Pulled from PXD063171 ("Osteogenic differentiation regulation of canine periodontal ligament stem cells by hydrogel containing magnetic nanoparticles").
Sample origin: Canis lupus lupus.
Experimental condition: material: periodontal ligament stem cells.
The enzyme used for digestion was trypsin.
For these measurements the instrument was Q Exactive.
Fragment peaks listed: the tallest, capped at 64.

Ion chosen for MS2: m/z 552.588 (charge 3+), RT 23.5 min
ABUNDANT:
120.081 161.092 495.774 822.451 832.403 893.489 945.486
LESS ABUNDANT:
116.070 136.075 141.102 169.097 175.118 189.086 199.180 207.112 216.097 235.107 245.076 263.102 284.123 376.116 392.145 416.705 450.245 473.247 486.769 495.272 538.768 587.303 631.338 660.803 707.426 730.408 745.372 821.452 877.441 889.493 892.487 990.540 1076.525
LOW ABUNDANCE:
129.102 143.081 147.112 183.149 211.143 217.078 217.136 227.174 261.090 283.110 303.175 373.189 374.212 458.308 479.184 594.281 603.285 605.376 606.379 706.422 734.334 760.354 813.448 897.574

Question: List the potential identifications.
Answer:
#1 TSFDEMLSGTHFQR (confidence 99%)

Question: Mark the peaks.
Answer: 120.081 F immonium; 161.092 a2; 175.118 y1; 189.086 b2; 303.175 y2; 373.189 y6 2+; 376.116 DEM internal; 392.145 FDE internal; 416.705 y7 2+; 450.245 y3; 473.247 y8 2+; 538.768 y9 2+; 587.303 y4; 594.281 y10-H2O 2+; 603.285 y10 2+; 660.803 y11 2+; 734.334 y12 2+; 745.372 y6; 832.403 y7; 945.486 y8; 1076.525 y9

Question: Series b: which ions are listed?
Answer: b2.

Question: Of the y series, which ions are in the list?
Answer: y1, y2, y3, y4, y6, y7, y8, y9, y10, y11 and y12.

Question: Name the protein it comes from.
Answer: 2-oxoglutarate dehydrogenase complex component E1 (OGDH, A0A8C0TID3), residues 885 to 898.

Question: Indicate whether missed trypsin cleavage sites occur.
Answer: No site was missed.